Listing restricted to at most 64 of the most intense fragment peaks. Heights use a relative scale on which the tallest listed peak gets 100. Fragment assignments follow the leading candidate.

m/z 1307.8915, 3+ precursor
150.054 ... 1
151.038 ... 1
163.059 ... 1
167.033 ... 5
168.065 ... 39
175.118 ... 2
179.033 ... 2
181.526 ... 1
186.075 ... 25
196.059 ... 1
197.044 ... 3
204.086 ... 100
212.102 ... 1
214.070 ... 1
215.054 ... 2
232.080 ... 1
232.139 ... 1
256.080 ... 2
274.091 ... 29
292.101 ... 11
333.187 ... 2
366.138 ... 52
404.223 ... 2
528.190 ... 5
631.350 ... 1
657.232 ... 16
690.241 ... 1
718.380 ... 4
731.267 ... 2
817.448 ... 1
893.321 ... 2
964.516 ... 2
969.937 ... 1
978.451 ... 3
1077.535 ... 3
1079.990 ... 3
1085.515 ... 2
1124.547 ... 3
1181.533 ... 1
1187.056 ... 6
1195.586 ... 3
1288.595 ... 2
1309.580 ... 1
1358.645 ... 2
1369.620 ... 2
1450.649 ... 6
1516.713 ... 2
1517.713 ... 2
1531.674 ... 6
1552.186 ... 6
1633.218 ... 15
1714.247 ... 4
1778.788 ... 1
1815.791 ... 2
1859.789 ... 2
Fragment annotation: ox HexNAc-2H2O 168.065, y_1+ 175.118, ox HexNAc-H2O 186.075, ox HexNAc 204.086, internal PN 212.102, y_2+ 232.139, ox NeuAc-H2O 274.091, ox NeuAc 292.101, y_3+ 333.187, ox HexHexNAc 366.138, y_4+ 404.223, ox Hex2HexNAc 528.190, y_6+ 631.350, ox HexHexNAcNeuAc 657.232, y_7+ 718.380, y_8+ 817.448, y_9+ 964.516, y_18-NH3++ 969.937, y_18++ 978.451, Y0++ 1085.515, y_10+ 1124.547, Y1++ 1187.056, y_11+ 1195.586, Y2++ 1288.595, y_12+ 1358.645, Y3++ 1369.620, Y4++ 1450.649, y_14+ 1516.713, y_14+ M+1 1517.713, Y5++ 1531.674
Rank 1: ITPNNN[Glycan:HexNAc4Hex4NeuAc1]GTYAC[Carbamidomethyl]FVSNLATGR
Confidence: probable, 90%
Mods: an N-glycan of composition HexNAc4Hex4NeuAc1 on N6 and carbamidomethylation on C11 | Calculated monoisotopic mass: 3920.6515 Da | Observed mass: 3920.653 Da | Order taken from the database: I1-T2, P3-N6, G7-T8, N15-L16

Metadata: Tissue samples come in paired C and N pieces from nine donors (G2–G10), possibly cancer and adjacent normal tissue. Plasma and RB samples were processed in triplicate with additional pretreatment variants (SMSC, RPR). The digest was prepared with trypsin. The spectra were recorded with HCD fragmentation.